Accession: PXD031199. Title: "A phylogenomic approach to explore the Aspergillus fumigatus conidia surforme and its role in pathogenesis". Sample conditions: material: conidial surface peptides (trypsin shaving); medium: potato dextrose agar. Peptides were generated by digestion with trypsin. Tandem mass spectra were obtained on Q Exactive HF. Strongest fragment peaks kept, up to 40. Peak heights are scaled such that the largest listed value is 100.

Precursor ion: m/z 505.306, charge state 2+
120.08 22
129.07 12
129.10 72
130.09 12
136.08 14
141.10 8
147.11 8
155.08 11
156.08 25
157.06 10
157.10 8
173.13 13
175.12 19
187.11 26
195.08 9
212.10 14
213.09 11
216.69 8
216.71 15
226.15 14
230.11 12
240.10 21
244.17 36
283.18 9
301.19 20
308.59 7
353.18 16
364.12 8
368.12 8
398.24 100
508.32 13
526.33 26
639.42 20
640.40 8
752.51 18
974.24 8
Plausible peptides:
1) QEIIKPGPK | weak, 50%
2) QEILKPGPK | weak, 50%
These differ only by I and L, which have the same mass.
Assigned peaks, assuming the first: 147.11 -> y1, 244.17 -> y2, 301.19 -> y3, 398.24 -> y4, 526.33 -> y5, 639.42 -> y6, 752.51 -> y7, 129.10 -> y1-H2O, 130.09 -> y1-NH3, 226.15 -> y2-H2O, 283.18 -> y3-H2O, 240.10 -> b2-H2O, 353.18 -> b3-H2O, 230.11 -> a2, 155.08 -> internal-PG